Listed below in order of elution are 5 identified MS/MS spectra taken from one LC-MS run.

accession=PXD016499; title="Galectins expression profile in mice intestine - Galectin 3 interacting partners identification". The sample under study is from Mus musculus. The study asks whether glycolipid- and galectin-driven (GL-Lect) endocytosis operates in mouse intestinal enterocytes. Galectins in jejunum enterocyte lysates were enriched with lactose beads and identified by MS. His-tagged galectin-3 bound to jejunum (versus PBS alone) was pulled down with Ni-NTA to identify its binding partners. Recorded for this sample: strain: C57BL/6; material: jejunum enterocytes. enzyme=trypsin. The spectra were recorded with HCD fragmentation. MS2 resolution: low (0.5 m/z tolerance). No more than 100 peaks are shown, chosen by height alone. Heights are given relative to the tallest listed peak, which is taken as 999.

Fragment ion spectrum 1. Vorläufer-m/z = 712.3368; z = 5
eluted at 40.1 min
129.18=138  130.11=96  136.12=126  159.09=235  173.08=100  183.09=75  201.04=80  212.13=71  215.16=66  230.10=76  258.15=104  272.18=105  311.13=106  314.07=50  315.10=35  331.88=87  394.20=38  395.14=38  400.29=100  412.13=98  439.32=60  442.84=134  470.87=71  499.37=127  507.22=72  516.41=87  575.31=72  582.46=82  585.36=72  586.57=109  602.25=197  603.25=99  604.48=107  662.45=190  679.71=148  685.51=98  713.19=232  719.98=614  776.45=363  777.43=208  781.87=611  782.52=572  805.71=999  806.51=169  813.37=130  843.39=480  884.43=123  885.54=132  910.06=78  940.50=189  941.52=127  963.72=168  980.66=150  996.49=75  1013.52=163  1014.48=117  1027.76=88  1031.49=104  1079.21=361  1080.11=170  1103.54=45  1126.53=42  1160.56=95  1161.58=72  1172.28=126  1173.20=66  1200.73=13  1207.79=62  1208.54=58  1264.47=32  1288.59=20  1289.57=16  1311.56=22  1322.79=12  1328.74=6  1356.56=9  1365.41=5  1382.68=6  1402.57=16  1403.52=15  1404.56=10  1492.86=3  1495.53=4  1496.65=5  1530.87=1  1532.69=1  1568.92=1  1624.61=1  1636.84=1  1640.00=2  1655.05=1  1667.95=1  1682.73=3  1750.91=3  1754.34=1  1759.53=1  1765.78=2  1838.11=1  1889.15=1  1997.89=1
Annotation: 136.12 is immonium Y | 159.09 is immonium W | 173.08 is a2 | 183.09 is b2-H2O | 201.04 is b2 | 272.18 is y2 | 311.13 is b3-H2O or b5 2+ | 331.88 is y5 2+ | 400.29 is y3 | 439.32 is b4-H2O | 470.87 is y7 2+ | 499.37 is y4 | 516.41 is b9 2+ | 602.25 is b5-H2O | 603.25 is b5-H2O isotope | 662.45 is y5 | 685.51 is y16 3+ | 719.98 is y17 3+ | 781.87 is y18 3+ | 805.71 is y19 3+ | 843.39 is y20 3+ | 884.43 is b8-H2O | 885.54 is b8-NH3 | 910.06 is y22 3+ | 940.50 is y7 | 941.52 is y7 isotope | 963.72 is y15 2+ | 1013.52 is b9-H2O | 1027.76 is y16 2+ | 1031.49 is b9 | 1079.21 is y17 2+ | 1103.54 is y8 | 1160.56 is y9 | 1161.58 is y9 isotope | 1172.28 is y18 2+ | 1207.79 is y19 2+ | 1264.47 is y20 2+
Candidate peptides:
#1 EAQKYPNAELAWCQEEHKNQGYYDYVKPR	90%

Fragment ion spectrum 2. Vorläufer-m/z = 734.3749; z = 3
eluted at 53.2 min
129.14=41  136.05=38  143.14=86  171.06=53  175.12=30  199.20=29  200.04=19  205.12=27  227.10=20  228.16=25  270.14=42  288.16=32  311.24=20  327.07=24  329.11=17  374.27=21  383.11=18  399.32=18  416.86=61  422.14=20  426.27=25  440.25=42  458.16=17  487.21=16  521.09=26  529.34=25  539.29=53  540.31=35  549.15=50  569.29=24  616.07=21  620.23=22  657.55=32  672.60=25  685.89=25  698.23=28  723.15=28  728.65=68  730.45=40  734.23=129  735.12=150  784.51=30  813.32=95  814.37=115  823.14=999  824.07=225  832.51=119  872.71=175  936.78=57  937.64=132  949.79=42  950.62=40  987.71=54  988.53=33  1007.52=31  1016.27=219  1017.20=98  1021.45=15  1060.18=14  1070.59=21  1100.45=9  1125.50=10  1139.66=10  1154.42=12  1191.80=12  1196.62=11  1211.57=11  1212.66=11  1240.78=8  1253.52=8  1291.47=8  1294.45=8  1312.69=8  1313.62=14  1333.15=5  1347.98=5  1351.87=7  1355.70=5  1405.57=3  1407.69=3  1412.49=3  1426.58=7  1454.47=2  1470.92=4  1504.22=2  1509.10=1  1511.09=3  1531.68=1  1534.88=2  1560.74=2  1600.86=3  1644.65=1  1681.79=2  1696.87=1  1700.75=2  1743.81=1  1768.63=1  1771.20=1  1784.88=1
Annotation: 136.05 is immonium Y | 143.14 is a2 | 171.06 is b2 | 175.12 is y1 | 228.16 is b3 | 270.14 is y2-H2O | 288.16 is y2 | 311.24 is b4-H2O | 416.86 is y6 2+ | 440.25 is b5-H2O | 529.34 is a6 | 539.29 is b6-H2O | 549.15 is y14 3+ | 728.65 is p-H2O 3+ | 823.14 is y14 2+ | 832.51 is y6 | 872.71 is y15 2+ | 936.78 is y16 2+ | 987.71 is y17 2+ | 1016.27 is y18 2+
Candidate peptides:
#1 GLGTEVPGNFQGPDPYRQLR	90%
Monoisotopic mass: 2200.1025 Da
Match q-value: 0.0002

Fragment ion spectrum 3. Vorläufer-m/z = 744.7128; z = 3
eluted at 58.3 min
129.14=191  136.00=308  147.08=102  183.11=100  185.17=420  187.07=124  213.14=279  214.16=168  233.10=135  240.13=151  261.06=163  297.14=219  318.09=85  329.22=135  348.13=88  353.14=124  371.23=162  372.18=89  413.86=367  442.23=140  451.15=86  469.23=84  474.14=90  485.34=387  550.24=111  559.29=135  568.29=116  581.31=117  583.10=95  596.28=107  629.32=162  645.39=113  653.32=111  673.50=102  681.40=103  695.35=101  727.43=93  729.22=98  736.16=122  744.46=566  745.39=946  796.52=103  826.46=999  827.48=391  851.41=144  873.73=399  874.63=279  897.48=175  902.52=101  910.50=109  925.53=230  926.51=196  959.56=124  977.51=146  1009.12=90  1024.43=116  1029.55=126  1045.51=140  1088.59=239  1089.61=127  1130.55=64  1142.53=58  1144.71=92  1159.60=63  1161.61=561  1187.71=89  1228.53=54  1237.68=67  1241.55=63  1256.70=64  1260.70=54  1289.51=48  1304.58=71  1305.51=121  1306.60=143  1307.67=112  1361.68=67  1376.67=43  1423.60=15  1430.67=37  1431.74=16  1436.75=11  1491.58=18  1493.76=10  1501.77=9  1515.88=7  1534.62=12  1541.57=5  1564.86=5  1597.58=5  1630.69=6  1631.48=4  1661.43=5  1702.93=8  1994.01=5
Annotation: 129.14 is y1-H2O | 136.00 is immonium Y | 147.08 is y1 | 240.13 is b2-H2O | 297.14 is b3-H2O | 371.23 is y3-NH3 | 413.86 is y7 2+ | 469.23 is b5-H2O | 485.34 is y4 | 568.29 is b6-H2O | 645.39 is b13-H2O 2+ | 681.40 is b7-H2O | 729.22 is y6 | 826.46 is y7 | 827.48 is y7 isotope | 873.73 is y16 2+ | 925.53 is y8 | 959.56 is y18 2+ | 1045.51 is b11 | 1088.59 is y9 | 1089.61 is y9 isotope | 1144.71 is b12 | 1187.71 is y10 | 1289.51 is b13-H2O | 1430.67 is y13 | 1431.74 is y13 isotope
Candidate peptides:
#1 EQGATVLCGGEVYVPEDPKLK	90%

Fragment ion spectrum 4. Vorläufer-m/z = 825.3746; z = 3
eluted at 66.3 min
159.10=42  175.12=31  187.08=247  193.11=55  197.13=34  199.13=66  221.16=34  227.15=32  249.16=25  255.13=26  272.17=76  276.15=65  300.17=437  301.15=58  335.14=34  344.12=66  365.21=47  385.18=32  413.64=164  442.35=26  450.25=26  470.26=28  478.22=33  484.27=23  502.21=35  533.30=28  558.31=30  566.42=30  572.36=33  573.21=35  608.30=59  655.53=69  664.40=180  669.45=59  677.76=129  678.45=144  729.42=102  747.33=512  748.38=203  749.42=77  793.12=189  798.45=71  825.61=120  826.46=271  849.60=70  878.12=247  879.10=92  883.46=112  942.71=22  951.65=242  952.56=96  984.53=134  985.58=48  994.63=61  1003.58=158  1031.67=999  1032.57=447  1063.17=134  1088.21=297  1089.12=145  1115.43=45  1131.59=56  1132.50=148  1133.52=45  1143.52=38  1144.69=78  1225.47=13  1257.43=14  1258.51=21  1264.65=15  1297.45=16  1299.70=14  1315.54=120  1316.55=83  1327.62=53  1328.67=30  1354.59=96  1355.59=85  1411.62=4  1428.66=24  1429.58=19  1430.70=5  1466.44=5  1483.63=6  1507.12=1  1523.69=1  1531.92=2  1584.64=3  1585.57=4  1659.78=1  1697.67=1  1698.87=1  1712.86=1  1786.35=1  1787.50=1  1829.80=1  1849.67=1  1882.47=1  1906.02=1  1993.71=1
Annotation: 159.10 is a2 | 175.12 is y1 | 187.08 is b2 | 272.17 is a3 | 276.15 is y2 | 300.17 is b3 | 442.35 is a5 | 470.26 is b5 | 572.36 is y11 2+ | 573.21 is b6 | 677.76 is y13 2+ | 729.42 is y7-H2O | 747.33 is y7 | 748.38 is y7 isotope | 793.12 is y15 2+ | 849.60 is y16 2+ | 878.12 is y17 2+ | 951.65 is y18 2+ | 1031.67 is y20 2+ | 1088.21 is y21 2+ | 1143.52 is y11 | 1144.69 is y22 2+ | 1354.59 is y13 | 1355.59 is y13 isotope | 1483.63 is y14 | 1584.64 is y15 | 1697.67 is y16 | 1698.87 is y16 isotope
Candidate peptides:
#1 GELLGCFGLTEPNHGSDPGGMETR	90%

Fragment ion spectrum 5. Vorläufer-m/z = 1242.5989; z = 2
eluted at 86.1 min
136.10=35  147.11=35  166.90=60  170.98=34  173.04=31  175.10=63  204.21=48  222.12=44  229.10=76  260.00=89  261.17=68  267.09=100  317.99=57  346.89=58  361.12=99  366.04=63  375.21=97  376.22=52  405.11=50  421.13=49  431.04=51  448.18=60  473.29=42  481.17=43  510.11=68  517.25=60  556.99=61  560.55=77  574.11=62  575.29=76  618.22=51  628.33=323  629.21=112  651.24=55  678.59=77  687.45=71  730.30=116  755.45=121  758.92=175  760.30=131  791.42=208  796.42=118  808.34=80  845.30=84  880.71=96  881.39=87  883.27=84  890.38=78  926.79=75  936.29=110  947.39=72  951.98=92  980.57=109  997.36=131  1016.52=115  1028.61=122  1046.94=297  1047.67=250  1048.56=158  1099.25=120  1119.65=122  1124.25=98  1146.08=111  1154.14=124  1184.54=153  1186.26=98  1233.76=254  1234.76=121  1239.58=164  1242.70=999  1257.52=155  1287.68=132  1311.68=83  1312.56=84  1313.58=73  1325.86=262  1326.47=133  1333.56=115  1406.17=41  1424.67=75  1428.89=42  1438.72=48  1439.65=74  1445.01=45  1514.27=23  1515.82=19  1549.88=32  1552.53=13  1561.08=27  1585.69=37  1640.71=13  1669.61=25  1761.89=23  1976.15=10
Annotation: 147.11 is y1 | 260.00 is y2 | 267.09 is b2 | 375.21 is y3 | 481.17 is a4 | 574.11 is y5 | 687.45 is y6 | 755.45 is b6 | 997.36 is b8 | 1016.52 is y9 | 1233.76 is p-H2O 2+ | 1287.68 is y12 | 1326.47 is b11 | 1976.15 is y18
Candidate peptides:
#1 HELEMDLESLEAANQSLQADLK	99%
Monoisotopic mass: 2483.1850 Da
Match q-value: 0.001